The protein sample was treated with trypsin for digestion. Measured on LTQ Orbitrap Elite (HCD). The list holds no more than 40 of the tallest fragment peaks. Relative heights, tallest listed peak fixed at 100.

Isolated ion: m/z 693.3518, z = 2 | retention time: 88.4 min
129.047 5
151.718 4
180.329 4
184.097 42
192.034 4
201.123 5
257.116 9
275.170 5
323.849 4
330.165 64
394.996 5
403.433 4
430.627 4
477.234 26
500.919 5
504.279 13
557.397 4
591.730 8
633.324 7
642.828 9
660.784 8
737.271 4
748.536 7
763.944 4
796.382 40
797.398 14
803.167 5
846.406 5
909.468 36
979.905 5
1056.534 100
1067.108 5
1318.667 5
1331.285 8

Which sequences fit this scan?
TK[+100.0160]FIYETQQK
Reliability: 99%

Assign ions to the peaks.
m/z 275.170: y2
m/z 504.279: y4
m/z 633.324: y5
m/z 796.382: y6
m/z 909.468: y7
m/z 1056.534: y8
m/z 642.828: y9^2
m/z 330.165: b2
m/z 477.234: b3

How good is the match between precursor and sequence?
Error +1.2 ppm vs. calculated m/z 693.3510.

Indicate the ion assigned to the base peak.
The peak at m/z 1056.534 comes from y8, that is, the last 8 residues (FIYETQQK), charge 1+.

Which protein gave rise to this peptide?
Small ribosomal subunit protein mS43 (MRP1, P10662), residues 249 to 258.